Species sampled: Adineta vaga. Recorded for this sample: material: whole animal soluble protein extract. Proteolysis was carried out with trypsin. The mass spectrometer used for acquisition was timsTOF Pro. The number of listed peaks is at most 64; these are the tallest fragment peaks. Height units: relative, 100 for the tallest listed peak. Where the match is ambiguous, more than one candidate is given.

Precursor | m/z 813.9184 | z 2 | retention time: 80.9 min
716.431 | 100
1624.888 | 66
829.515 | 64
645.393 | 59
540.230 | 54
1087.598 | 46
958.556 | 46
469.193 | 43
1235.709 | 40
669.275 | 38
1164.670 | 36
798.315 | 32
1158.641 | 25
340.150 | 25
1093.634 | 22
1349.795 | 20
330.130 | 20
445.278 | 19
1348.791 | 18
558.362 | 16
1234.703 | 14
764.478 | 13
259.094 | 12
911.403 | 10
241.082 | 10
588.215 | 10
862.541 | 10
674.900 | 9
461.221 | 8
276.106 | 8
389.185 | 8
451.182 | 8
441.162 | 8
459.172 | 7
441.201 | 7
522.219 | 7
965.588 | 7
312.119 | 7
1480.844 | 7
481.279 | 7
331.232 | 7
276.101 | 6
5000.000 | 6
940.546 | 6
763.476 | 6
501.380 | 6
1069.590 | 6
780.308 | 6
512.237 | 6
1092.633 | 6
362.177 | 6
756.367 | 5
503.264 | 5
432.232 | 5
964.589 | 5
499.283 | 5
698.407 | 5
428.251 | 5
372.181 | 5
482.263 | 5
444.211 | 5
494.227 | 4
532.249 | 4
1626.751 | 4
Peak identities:
331.232: y3+ +LAK
445.278: y4+ +N
558.362: y5+ +L
645.393: y6+ +S
716.431: y7+ +A
829.515: y8+ +I
958.556: y9+ +E
1087.598: y10+ +E
1158.641: y11+ +A
340.150: b3+ +(pyro)-QVE
469.193: b4+ +E
540.230: b5+ +A
669.275: b6+ +E
798.315: b7+ +E
911.403: b8+ +I
428.251: y4-NH3+
940.546: y9-H2O+
1069.590: y10-H2O+
451.182: b4-H2O+
522.219: b5-H2O+
780.308: b7-H2O+
441.201: a4+
512.237: a5+
241.082: int. EE-H2O
259.094: int. EE
312.119: int. EEA-H2O
330.130: int. EEA
459.172: int. EEAE
Proposed sequence: (pyro)-QVEEAEEIASLNLAK
Confidence: 0.99
Share of listed intensity explained: 63% | Measured neutral mass: 1625.822 Da | Residues the ladder does not order: Q1-E3, L13-K15